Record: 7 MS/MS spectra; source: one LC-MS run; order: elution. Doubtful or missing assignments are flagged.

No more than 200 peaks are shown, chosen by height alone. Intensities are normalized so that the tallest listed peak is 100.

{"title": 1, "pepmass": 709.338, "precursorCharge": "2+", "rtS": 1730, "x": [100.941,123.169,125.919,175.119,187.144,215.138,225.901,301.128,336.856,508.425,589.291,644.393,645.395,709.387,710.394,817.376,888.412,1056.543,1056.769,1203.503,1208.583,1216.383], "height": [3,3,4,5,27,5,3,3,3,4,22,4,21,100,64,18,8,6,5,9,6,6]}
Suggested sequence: TLSNNANNPTTDR
Conf.: 90%
Mods: none; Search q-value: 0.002; Neutral mass: 1416.661 Da; Order not shown by the fragments: T1-L2, S3-N5, P9-D12
Ion assignments:
y1 175.119
a2 187.144
b2 215.138
y5 589.291
y7 817.376
y8 888.412

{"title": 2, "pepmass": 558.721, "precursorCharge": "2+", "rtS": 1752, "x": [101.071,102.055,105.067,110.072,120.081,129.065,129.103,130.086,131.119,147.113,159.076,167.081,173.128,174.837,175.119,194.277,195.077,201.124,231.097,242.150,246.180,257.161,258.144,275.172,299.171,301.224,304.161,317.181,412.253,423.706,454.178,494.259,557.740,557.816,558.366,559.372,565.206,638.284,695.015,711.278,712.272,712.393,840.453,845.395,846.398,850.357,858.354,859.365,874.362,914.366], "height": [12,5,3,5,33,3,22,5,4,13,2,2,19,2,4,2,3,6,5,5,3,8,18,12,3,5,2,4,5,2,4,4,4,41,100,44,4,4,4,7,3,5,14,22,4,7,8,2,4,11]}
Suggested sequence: EEFEQM[+15.9949]C[+57.0215]K
Conf.: 80%
Close rivals: another sequence or form (20%)
Neutral mass: 1115.427 Da
Ion assignments:
imm. Q 101.071
a1 102.055
imm. F 120.081
y1-H2O 129.103
y1-NH3 130.086
y1 147.113
a2 231.097
y3 454.178
y4-NH3 565.206
y5 711.278
y6 858.354

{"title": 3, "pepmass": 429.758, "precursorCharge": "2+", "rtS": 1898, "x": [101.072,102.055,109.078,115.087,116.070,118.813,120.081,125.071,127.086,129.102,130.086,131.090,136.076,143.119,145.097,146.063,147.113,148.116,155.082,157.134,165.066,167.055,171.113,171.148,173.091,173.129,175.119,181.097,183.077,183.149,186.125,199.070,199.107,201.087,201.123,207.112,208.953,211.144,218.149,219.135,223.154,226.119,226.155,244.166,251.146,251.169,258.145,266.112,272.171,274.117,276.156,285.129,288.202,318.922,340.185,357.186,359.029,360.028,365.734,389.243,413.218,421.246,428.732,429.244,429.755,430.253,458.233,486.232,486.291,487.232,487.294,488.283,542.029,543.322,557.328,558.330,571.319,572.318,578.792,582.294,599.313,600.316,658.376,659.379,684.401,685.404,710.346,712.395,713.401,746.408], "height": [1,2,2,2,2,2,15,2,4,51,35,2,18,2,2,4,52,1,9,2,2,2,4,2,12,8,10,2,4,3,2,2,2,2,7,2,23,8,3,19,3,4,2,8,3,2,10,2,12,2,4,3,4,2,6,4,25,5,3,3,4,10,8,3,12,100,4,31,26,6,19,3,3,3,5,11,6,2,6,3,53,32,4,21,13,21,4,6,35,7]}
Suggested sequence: no reliable match
Neutral mass: 857.501 Da

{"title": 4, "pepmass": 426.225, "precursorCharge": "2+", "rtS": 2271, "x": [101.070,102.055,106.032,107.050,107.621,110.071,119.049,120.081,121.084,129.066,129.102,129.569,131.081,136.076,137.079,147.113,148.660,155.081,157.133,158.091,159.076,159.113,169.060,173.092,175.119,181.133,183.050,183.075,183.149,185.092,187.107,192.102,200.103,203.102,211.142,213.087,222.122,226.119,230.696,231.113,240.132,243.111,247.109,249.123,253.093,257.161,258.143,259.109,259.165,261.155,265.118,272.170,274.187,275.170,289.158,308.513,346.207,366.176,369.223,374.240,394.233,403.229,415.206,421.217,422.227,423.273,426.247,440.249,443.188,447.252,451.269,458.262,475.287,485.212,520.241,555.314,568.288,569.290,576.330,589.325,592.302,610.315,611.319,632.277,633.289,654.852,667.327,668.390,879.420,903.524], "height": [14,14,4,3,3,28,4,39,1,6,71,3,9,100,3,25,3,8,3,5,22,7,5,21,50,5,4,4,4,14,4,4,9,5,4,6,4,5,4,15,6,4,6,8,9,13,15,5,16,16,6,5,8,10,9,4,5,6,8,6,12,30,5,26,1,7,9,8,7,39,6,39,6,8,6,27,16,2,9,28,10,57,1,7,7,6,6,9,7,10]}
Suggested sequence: no reliable match
Neutral mass: 850.435 Da

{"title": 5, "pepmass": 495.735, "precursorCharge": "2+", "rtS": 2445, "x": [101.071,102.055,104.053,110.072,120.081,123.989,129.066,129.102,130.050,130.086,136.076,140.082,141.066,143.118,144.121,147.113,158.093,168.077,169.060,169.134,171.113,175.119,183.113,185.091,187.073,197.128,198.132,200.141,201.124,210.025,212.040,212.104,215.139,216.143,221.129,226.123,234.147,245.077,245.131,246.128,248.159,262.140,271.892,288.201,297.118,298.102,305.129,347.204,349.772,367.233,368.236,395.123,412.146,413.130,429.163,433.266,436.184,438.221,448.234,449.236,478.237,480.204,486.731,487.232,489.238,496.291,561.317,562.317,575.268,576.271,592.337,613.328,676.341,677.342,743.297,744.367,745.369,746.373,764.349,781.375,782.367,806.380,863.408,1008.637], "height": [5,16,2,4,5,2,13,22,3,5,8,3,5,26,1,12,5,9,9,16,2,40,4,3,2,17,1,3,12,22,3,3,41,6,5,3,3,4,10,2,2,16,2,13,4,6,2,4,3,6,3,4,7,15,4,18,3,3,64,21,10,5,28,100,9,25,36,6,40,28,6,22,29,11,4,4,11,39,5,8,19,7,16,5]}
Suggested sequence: QGEDIC[+57.0215]LR
Conf.: 95%
Mods: carbamidomethylation on C6; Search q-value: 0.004; Neutral mass: 989.455 Da; Order not shown by the fragments: Q1-E3
Ion assignments:
a1 101.071
imm. E 102.055
a2 158.093
b2-H2O 168.077
b2-NH3 169.060
y1 175.119
y2 288.201
b3-H2O 297.118
b3-NH3 298.102
b4-H2O 412.146
b4-NH3 413.130
y3 448.234
y3 M+1 449.236
precursor-H2O++ 486.731
y4 561.317
y4 M+1 562.317
y5 676.341
y5 M+1 677.342

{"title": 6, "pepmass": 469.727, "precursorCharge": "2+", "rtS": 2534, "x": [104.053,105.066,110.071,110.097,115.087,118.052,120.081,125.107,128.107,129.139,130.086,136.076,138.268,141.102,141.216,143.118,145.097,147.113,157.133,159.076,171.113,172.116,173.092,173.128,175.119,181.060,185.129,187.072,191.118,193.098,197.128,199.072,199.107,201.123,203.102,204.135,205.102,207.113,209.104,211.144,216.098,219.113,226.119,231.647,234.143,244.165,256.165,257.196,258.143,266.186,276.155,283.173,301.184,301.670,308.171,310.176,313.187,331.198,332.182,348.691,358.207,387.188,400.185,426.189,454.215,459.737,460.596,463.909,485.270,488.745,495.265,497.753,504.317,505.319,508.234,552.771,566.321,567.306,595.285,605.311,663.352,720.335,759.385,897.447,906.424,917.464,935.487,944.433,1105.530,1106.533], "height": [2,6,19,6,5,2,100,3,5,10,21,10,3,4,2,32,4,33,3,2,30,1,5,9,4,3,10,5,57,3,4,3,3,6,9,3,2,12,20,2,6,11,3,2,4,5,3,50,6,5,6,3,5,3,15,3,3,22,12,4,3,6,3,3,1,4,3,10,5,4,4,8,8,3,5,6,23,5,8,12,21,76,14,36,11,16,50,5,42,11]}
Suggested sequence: AFDSLEEK
Conf.: 30%
Close rivals: another sequence or form (70%)
Neutral mass: 937.439 Da
Ion assignments:
imm. F 120.081
y1-NH3 130.086
y1 147.113
a2 191.118
b2 219.113
y2-H2O 258.143
y2 276.155
y3-H2O 387.188
y5 605.311
y6 720.335

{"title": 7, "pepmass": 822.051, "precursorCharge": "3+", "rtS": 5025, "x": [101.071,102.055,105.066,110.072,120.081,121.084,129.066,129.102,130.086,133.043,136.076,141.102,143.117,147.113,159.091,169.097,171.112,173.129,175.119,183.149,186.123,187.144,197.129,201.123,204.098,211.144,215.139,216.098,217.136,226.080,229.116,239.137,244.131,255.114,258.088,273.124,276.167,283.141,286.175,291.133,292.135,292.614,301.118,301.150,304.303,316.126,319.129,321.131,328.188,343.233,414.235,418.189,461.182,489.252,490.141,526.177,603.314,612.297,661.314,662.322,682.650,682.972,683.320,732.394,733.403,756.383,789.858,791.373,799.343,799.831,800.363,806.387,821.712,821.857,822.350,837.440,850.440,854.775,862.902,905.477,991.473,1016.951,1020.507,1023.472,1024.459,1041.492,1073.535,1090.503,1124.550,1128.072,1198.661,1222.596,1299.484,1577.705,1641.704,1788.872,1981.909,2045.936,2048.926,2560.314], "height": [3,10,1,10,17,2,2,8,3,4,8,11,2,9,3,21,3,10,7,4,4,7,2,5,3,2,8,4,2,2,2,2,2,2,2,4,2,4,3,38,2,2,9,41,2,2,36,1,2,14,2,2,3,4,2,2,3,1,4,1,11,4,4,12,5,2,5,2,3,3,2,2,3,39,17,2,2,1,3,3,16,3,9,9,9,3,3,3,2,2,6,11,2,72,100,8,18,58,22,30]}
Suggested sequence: not identified
Neutral mass: 2463.131 Da

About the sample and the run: The sample analysed here came from Drosophila melanogaster. Digestion enzyme: trypsin. Instrument = Q Exactive.